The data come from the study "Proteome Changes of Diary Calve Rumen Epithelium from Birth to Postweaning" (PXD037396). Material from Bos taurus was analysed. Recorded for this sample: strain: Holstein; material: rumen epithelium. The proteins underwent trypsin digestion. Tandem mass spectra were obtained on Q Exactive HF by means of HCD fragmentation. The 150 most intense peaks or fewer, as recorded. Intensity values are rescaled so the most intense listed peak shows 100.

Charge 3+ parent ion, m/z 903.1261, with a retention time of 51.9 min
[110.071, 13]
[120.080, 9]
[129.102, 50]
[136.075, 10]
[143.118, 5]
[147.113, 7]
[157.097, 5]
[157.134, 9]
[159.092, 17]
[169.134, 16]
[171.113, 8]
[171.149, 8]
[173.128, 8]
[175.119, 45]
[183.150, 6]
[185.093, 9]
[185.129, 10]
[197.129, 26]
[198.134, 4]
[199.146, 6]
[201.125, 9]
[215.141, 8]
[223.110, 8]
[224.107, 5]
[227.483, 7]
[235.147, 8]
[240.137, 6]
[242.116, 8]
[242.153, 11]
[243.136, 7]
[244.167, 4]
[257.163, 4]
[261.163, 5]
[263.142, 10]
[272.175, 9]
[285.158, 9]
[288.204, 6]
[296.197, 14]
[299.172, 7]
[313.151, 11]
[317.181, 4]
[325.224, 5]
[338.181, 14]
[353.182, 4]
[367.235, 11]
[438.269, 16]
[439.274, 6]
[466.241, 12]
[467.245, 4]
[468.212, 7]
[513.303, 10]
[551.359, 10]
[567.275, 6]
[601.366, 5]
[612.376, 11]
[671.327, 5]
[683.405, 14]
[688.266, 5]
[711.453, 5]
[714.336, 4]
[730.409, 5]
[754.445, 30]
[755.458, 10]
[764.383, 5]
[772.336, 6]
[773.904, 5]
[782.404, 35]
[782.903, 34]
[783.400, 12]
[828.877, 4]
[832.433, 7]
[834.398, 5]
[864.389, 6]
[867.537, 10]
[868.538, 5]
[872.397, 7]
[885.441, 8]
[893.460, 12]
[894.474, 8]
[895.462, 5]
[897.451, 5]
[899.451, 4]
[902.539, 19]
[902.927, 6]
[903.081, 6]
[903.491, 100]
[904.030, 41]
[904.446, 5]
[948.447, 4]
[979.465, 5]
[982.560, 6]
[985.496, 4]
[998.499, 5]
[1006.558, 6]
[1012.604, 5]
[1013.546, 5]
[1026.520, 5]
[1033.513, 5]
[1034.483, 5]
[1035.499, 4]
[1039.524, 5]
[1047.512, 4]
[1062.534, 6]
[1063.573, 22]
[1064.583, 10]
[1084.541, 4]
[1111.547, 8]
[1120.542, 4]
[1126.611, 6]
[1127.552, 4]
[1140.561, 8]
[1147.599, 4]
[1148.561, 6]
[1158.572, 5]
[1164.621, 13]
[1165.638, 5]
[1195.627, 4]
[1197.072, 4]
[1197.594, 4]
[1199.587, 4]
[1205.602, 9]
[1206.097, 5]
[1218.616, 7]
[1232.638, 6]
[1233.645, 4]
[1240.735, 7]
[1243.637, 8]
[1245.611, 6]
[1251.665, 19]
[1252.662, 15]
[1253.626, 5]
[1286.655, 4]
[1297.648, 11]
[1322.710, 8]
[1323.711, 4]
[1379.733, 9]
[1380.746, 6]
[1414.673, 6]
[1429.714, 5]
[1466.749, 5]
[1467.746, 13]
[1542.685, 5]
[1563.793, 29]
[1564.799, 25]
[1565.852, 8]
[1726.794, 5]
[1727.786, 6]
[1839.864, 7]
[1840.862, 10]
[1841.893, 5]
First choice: STKPVVAAINGSCLGGGLELAISCQYR, 75%; or none of these, 25%
Peak annotations: 136.08 Imm-Y, 159.09 b3++, 175.12 y1, 285.16 int. ING, 296.20 int. PVV, 299.17 b3-H2O, 317.18 b3, 325.22 int. KPV, 338.18 y2, 367.24 int. PVVA, 438.27 int. PVVAA, 439.27 int. PVVAA M+1, 466.24 y3, 467.25 y3 M+1, 513.30 b5, 612.38 b6, 683.41 b7, 754.45 b8, 867.54 b9, 868.54 b9 M+1, 897.45 prec-NH3+++, 1039.52 y21-H2O++, 1147.60 y23++, 1195.63 y10, 1251.67 y25-NH3++, 1726.79 y17, 1727.79 y17 M+1, 1840.86 y18